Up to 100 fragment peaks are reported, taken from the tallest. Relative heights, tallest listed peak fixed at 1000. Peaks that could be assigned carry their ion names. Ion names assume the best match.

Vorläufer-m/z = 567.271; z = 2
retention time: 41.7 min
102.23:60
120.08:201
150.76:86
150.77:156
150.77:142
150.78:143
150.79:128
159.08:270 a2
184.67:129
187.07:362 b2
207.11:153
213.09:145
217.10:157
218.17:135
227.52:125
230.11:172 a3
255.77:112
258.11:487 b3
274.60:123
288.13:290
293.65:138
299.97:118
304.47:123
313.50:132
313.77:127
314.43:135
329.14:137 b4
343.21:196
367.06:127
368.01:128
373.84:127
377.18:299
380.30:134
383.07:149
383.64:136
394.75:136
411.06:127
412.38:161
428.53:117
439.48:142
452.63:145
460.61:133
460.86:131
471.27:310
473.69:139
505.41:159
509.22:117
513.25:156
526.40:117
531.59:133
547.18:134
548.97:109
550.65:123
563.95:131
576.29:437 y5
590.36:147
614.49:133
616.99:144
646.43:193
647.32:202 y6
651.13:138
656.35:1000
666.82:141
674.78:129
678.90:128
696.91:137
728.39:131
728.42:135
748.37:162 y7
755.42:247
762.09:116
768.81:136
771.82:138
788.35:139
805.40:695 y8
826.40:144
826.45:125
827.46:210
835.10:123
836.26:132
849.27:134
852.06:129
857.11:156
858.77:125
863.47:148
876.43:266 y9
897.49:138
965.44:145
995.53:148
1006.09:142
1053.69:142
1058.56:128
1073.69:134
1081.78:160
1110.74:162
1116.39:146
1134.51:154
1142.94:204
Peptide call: DAAAGTAGAWSR
How sure: secure, 99%
Modified residues: none
Formula: C47H72N16O17
Theoretical neutral mass: 1132.5261 Da
Bonds covered: 6 of 11
Neutral mass: 1132.527 Da
Order not shown by the fragments: D1-A2, G8-R12
Probable co-eluting peptide: FSAAVGQGAPAR/2 at m/z 566.30, with y3 343.21, b4 377.18, y5 471.27, y7 656.35, y8 755.42, y9 826.45, y10 897.49

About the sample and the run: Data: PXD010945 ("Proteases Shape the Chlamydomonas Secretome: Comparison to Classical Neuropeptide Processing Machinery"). Derived from Chlamydomonas reinhardtii. The sample: material: soluble secretome of mating gametes; extract: SDS-PAGE gel slice, tryptic digest. Protein digestion was performed with trypsin. Instrument used: Orbitrap Fusion.